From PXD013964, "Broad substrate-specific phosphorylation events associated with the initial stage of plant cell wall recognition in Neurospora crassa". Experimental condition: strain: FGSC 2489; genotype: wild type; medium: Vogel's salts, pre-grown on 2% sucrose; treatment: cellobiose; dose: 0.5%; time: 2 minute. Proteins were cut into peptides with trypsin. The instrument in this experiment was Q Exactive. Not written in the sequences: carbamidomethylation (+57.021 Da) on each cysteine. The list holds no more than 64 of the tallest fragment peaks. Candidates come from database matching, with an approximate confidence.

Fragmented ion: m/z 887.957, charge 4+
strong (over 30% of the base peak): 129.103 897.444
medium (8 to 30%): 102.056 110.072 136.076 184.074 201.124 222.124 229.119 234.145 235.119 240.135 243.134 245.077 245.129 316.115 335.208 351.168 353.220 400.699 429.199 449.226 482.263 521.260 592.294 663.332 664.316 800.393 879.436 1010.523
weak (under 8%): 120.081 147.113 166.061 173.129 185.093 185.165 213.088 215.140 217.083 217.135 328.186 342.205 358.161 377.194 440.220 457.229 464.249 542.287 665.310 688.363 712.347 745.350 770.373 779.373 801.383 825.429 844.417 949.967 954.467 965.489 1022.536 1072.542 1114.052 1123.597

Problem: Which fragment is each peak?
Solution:
| m/z | ion |
|---|---|
| 102.056 | imm(E) |
| 110.072 | imm(H) |
| 129.103 | y1-H2O+ |
| 147.113 | y1+ |
| 173.129 | int. TV-CO |
| 201.124 | int. TV |
| 215.140 | int. IE-CO |
| 217.083 | int. ES |
| 222.124 | b2-H2O+ |
| 229.119 | int. EV |
| 234.145 | y2+ |
| 235.119 | int. PH |
| 240.135 | b2+ |
| 243.134 | int. IE |
| 245.077 | int. DE |
| 316.115 | int. DEA |
| 328.186 | int. DVL |
| 335.208 | b3-H2O+ |
| 342.205 | int. VLE |
| 353.220 | b3+ |
| 358.161 | int. LDE |
| 377.194 | int. PHAA |
| 400.699 | y8++ |
| 429.199 | int. LDEA |
| 440.220 | y9-H2O++ |
| 449.226 | y9++ |
| 457.229 | int. DVLE |
| 464.249 | b4-H2O+ |
| 482.263 | b4+ |
| 521.260 | y5+ |
| 592.294 | y6+ |
| 663.332 | y7+ |
| 712.347 | b6+ |
| 770.373 | b13-H2O++ |
| 779.373 | b13++ |
| 800.393 | y8+ |
| 825.429 | b7+ |
| 879.436 | y9-H2O+ |
| 897.444 | y9+ |
| 949.967 | b16++ |
| 954.467 | b8+ |
| 1010.523 | y10+ |
| 1123.597 | y11+ |

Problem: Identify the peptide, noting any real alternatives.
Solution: (pyro)-QKIETELETVCKDVLEVLDEALIPHAATGESK (very high, 99%)

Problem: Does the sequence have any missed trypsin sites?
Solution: After K2 and K12; 2 in total.

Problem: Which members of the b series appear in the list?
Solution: b2, b3, b4, b6, b7, b8, b13 and b16.

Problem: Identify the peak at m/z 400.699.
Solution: m/z 400.699 is labelled y8++, which refers to the last 8 residues (HAATGESK), charge 2+.

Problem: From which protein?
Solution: DNA damage checkpoint protein rad24 (nfh-1, V5IRL8), residues 44 to 75.